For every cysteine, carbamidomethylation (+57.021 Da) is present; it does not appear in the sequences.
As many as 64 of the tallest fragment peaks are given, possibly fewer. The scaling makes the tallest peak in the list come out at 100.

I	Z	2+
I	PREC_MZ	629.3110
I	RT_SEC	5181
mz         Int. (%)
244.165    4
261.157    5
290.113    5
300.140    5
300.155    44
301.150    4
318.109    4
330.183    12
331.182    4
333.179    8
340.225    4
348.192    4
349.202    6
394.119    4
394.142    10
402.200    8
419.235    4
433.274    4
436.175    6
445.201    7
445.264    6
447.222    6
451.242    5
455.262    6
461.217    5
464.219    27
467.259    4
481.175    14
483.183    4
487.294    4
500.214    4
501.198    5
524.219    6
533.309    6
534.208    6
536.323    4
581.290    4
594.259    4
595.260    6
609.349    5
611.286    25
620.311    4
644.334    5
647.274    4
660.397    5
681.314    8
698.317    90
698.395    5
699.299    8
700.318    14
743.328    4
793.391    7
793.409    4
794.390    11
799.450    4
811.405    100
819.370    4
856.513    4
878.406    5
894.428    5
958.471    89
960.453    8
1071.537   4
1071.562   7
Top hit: DALFLSFMDAK
Confidence: 0.99
Could also be: n/a
Elemental formula: C58H88N12O17S; Theoretical neutral mass: 1256.6111 Da; Precursor error: -2.9 ppm; Cleavages seen: 7 of 10; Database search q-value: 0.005
Identified fragments: y3 = 333.179, y4 = 464.219, y5 = 611.286, y6 = 698.317, y7 = 811.405, y8 = 958.471, y9 = 1071.562, b3 = 300.155, b4 = 447.222, y5-NH3 = 594.259, y7-H2O = 793.391, y7-NH3 = 794.390, precursor-H2O(2+) = 620.311, MDA internal = 318.109, FLS-H2O internal = 330.183, FLS internal = 348.192, FMD internal = 394.142, SFMD internal = 481.175

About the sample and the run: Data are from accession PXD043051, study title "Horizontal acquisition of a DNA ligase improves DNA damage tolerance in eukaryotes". Sampled organism(s): Adineta vaga. Sample details: material: whole animal soluble protein extract. Cleavage enzyme: trypsin. Analysis was carried out on timsTOF Pro.